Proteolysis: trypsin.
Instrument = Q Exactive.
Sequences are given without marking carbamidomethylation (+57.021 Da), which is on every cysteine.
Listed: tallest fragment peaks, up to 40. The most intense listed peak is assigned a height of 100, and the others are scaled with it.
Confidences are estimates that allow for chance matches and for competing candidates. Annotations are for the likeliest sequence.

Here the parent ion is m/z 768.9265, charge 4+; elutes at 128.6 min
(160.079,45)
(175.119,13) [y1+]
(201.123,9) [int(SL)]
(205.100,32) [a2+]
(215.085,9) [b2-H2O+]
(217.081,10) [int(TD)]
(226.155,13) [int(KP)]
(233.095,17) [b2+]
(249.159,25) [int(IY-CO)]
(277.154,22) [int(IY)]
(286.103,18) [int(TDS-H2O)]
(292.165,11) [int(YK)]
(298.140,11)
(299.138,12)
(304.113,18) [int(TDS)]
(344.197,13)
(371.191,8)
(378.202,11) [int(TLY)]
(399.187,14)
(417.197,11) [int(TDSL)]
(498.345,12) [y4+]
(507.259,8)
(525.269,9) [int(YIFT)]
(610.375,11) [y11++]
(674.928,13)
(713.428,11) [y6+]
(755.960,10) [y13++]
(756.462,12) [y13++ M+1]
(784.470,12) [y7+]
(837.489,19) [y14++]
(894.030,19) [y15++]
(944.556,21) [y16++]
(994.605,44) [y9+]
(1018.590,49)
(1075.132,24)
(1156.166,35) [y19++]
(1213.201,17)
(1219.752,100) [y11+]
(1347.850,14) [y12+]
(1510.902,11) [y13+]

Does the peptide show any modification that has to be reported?
No.

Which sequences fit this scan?
MTTDSLIYIFTLYYKPKPLANTPLIR
Certainty: high, 99%
Close rivals: none close